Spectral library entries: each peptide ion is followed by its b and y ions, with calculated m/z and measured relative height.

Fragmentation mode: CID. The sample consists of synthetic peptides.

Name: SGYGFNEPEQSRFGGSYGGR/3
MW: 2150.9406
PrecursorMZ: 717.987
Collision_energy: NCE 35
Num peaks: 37
226.616 1 y4^2+
232.140 1 y2
308.124 3 b3
327.154 1 y7^2+
365.146 3 b4
452.225 1 y4
478.738 4 y9^2+
512.214 6 b5
522.255 10 y10^2+
539.257 1 y5
586.284 8 y11^2+
596.279 3 y6
626.257 3 b6
650.805 4 y12^2+
653.300 6 y7
676.797 2 b12^2+
699.331 100 y13^2+
750.331 2 b13^2+
755.299 14 b7
763.853 18 y14^2+
778.842 1 b14^2+
800.369 6 y8
807.353 1 b15^2+
820.874 67 y15^2+
852.352 1 b8
894.408 31 y16^2+
956.470 1 y9
960.911 1 b18^2+
981.395 1 b9
989.422 2 b19^2+
1004.451 7 y18^2+
1032.962 1 y19^2+
1043.502 1 y10
1109.453 1 b10
1171.560 1 y11
1196.485 1 b11
1352.587 1 b12

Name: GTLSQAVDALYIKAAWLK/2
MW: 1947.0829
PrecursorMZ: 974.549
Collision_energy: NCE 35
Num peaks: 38
359.193 4 b4
446.276 16 y3
487.251 3 b5
517.313 16 y4
553.342 3 y9^2+
558.288 8 b6
588.350 29 y5
646.374 4 y11^2+
657.357 12 b7
695.908 7 y12^2+
716.396 47 b14^2+
716.445 47 y6
731.427 13 y13^2+
751.914 4 b15^2+
772.384 16 b8
795.456 20 y14^2+
829.529 39 y7
838.972 64 y15^2+
843.421 17 b9
844.954 15 b16^2+
895.514 27 y16^2+
901.496 13 b17^2+
956.505 93 b10
992.593 65 y8
1105.677 43 y9
1119.568 13 b11
1176.714 81 y10
1232.652 18 b12
1291.741 100 y11
1360.747 3 b13
1390.809 54 y12
1431.784 10 b14
1461.846 42 y13
1502.821 25 b15
1589.905 8 y14
1676.937 3 y15
1688.901 13 b16
1801.985 10 b17

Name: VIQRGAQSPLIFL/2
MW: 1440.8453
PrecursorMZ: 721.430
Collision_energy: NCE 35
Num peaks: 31
213.160 1 b2
279.170 22 y2
313.193 1 b6^2+
341.218 1 b3
377.222 1 b7^2+
392.254 4 y3
420.738 1 b8^2+
469.264 2 b9^2+
497.319 2 b4
505.338 1 y4
525.806 19 b10^2+
551.324 1 y10^2+
554.341 1 b5
582.348 91 b11^2+
602.391 19 y5
615.354 4 y11^2+
625.378 4 b6
655.883 100 b12^2+
671.896 1 y12^2+
689.423 16 y6
753.437 20 b7
817.482 3 y7
840.469 24 b8
888.519 1 y8
937.521 1 b9
945.540 2 y9
1050.605 17 b10
1101.641 1 y10
1163.690 61 b11
1229.700 1 y11
1310.758 1 b12

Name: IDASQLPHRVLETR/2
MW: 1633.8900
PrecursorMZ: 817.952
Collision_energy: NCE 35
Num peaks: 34
229.118 1 b2
276.167 8 y2
300.155 1 b3
387.187 1 b4
405.209 1 y3
504.291 1 y8^2+
509.775 1 b9^2+
515.246 1 b5
518.293 1 y4
559.309 1 b10^2+
560.833 1 y9^2+
615.851 1 b11^2+
617.362 1 y5
624.862 1 y10^2+
628.330 1 b6
680.373 1 b12^2+
703.897 100 y12^2+
725.383 1 b7
730.896 1 b13^2+
761.410 1 y13^2+
773.463 1 y6
862.442 1 b8
910.522 1 y7
1007.574 1 y8
1018.543 1 b9
1117.611 1 b10
1120.659 1 y9
1230.695 1 b11
1248.717 1 y10
1335.749 1 y11
1359.738 10 b12
1406.786 1 y12
1460.786 1 b13
1521.813 1 y13

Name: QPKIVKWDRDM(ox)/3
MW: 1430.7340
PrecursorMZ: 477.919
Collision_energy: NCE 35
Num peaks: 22
166.053 20 y1
226.119 2 b2
234.152 4 b4^2+
281.080 2 y2
283.687 1 b5^2+
354.214 1 b3
369.647 96 y5^2+
433.695 48 y6^2+
437.181 27 y3
440.774 11 b7^2+
483.229 11 y7^2+
539.771 15 y8^2+
552.208 52 y4
566.366 2 b5
576.338 10 b9^2+
603.819 85 y9^2+
633.851 23 b10^2+
652.345 1 y10^2+
694.461 24 b6
738.288 100 y5
866.383 2 y6
1151.668 1 b9